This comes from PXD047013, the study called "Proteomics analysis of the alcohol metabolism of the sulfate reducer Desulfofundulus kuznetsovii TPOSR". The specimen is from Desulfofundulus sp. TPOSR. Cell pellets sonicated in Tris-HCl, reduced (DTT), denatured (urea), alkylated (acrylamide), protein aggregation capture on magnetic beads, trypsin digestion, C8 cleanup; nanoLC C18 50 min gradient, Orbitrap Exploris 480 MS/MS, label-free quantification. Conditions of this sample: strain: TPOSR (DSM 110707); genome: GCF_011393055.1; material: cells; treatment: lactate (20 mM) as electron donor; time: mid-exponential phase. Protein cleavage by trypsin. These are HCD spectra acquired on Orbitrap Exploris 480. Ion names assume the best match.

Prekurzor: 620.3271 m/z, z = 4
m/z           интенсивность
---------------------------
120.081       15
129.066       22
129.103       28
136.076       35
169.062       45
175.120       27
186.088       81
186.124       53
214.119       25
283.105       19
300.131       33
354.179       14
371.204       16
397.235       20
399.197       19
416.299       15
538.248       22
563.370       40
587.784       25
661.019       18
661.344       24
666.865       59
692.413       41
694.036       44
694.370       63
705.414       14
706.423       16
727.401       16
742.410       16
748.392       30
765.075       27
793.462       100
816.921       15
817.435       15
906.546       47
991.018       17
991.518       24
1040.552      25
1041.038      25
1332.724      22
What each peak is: 120.081 immonium F, 129.103 y1-H2O+, 136.076 immonium Y, 169.062 b2-NH3+, 186.088 b2+, 186.124 int. NV-CO, 214.119 int. NV, 283.105 b3-NH3+, 300.131 b3+, 397.235 y6++, 399.197 b4+, 416.299 y3+, 563.370 y4+, 661.019 y16+++, 666.865 y11++, 692.413 y5+, 694.036 y17+++, 694.370 y17+++ M+1, 748.392 y12++, 765.075 y19+++, 793.462 y6+, 816.921 y13++, 906.546 y7+, 991.018 y16++, 991.518 y16++ M+1, 1040.552 y17++, 1332.724 y11+
Suggested sequence: GQNVVGYKHYPDDVLTEFIK[+27.9949]K (35%)
Measured neutral mass: 2477.279 Da